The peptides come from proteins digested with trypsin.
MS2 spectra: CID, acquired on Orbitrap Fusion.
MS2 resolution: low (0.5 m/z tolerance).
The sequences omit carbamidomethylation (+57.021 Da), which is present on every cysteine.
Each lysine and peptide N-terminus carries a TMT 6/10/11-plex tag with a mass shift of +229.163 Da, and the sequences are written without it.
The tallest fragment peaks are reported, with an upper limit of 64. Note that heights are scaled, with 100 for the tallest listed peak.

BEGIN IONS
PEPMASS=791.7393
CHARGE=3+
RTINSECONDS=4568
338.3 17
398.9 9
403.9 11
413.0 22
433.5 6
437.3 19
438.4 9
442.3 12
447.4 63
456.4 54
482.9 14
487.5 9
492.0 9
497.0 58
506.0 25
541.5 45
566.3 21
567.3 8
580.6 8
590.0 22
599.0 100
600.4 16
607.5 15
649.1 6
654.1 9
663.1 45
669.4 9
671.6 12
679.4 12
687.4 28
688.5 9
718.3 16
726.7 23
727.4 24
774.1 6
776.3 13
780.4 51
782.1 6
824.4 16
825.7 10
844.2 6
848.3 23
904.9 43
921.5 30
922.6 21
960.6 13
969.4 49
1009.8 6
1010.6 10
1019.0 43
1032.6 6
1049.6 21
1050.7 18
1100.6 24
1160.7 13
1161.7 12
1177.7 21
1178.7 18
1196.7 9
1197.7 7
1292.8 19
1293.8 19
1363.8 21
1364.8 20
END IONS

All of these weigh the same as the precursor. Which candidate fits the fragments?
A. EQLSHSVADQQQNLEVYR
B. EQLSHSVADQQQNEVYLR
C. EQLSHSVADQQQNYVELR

A, peptide EQLSHSVADQQQNLEVYR.

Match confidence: 99%
Peak labels: y2 at 338.3; b5^2 at 413.0; y3 at 437.3; b6^2 at 456.4; b7^2 at 506.0; b8^2 at 541.5; y4 at 566.3; y4 M+1 at 567.3; b9^2 at 599.0; b3 at 600.4; b10^2 at 663.1; b4-H2O at 669.4; y5 at 679.4; b4 at 687.4; b4 M+1 at 688.5; b12-H2O^2 at 782.1; b5 at 824.4; y14^2 at 844.2; b13^2 at 848.3; b14^2 at 904.9; y7 at 921.5; y7 M+1 at 922.6; b15^2 at 969.4; b7 at 1010.6; b16^2 at 1019.0; y8-NH3 at 1032.6; y8 at 1049.6; y9 at 1177.7; b9 at 1196.7; b9 M+1 at 1197.7; y10 at 1292.8; y10 M+1 at 1293.8; y11 at 1363.8; y11 M+1 at 1364.8